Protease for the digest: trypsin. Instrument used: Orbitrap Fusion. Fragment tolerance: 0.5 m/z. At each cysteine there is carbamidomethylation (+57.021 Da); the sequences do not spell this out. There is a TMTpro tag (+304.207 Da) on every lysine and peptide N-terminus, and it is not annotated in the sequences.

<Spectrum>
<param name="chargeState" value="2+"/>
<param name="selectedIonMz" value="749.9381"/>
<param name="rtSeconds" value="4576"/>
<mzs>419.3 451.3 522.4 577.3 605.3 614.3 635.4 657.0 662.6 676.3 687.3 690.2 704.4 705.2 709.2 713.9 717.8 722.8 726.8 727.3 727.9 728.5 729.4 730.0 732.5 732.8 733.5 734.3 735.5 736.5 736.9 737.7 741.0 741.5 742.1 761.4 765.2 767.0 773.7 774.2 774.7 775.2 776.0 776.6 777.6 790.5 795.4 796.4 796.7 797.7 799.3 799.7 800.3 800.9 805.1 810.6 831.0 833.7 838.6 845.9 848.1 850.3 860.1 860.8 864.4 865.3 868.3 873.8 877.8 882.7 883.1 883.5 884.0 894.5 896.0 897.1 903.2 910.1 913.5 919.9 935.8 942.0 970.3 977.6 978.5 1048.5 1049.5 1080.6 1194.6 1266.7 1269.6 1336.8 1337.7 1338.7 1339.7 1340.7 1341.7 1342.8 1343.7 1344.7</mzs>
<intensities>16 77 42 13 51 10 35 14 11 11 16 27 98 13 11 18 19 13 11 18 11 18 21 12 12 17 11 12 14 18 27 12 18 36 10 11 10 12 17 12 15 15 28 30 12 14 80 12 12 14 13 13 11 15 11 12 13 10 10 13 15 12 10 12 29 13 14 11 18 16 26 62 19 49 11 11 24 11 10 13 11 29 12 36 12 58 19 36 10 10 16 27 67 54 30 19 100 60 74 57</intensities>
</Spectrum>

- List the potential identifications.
  NWVCLAK 0.99

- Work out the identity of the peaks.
  b1 (419.3), y1 (451.3), y2 (522.4), a2 (577.3), b2 (605.3), y3 (635.4), a3 (676.3), b3-NH3 (687.3), b3 (704.4), b3 isotope (705.2), precursor-H2O²⁺ (741.0), y4 (795.4), y4 isotope (796.4), b4 (864.4), b4 isotope (865.3), y5 (894.5), b5 (977.6), b5 isotope (978.5), b6 (1048.5), b6 isotope (1049.5), y6 (1080.6)

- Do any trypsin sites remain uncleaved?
  Count: 0.

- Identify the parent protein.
  Lysozyme C (LYZ, P30201), residues 45 to 51; number of other genes with the same peptide: 2.

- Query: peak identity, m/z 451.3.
  The peak at m/z 451.3 is y1: the last residue (K), charge 1+.